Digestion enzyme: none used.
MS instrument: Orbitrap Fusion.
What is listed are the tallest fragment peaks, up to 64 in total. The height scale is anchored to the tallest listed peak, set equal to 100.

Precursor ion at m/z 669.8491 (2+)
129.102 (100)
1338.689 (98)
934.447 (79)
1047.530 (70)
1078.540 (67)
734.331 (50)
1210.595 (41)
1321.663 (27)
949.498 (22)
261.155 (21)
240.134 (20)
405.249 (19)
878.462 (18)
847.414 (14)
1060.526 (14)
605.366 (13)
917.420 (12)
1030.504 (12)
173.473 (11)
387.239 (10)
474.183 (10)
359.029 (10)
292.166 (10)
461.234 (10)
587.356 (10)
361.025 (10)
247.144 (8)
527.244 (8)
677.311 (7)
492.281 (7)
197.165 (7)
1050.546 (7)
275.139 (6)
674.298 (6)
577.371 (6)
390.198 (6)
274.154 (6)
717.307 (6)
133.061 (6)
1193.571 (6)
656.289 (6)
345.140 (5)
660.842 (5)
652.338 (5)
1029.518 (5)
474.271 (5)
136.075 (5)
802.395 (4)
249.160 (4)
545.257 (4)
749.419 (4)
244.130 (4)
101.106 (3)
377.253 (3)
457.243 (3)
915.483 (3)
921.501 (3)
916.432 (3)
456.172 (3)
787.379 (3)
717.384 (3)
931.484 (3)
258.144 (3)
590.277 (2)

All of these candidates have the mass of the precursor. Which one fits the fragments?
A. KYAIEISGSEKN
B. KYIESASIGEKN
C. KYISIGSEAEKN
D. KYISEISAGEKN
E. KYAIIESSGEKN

C.

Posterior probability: 99%
Peak labels: 133.06 (y1) | 261.16 (y2) | 390.20 (y3) | 461.23 (y4) | 590.28 (y5) | 677.31 (y6) | 734.33 (y7) | 847.41 (y8) | 934.45 (y9) | 1047.53 (y10) | 1210.60 (y11) | 292.17 (b2) | 405.25 (b3) | 492.28 (b4) | 605.37 (b5) | 749.42 (b7) | 878.46 (b8) | 949.50 (b9) | 1078.54 (b10) | 244.13 (y2-NH3) | 717.31 (y7-NH3) | 916.43 (y9-H2O) | 917.42 (y9-NH3) | 1029.52 (y10-H2O) | 1030.50 (y10-NH3) | 1193.57 (y11-NH3) | 274.15 (b2-H2O) | 275.14 (b2-NH3) | 387.24 (b3-H2O) | 474.27 (b4-H2O) | 587.36 (b5-H2O) | 931.48 (b9-H2O) | 1060.53 (b10-H2O) | 101.11 (a1) | 377.25 (a3) | 577.37 (a5) | 921.50 (a9) | 1050.55 (a10) | 660.84 (prec-H2O^2+) | 1338.69 (prec) | 240.13 (internal EK-H2O) | 258.14 (internal EK) | 345.14 (internal GSEA) | 136.08 (Y immonium)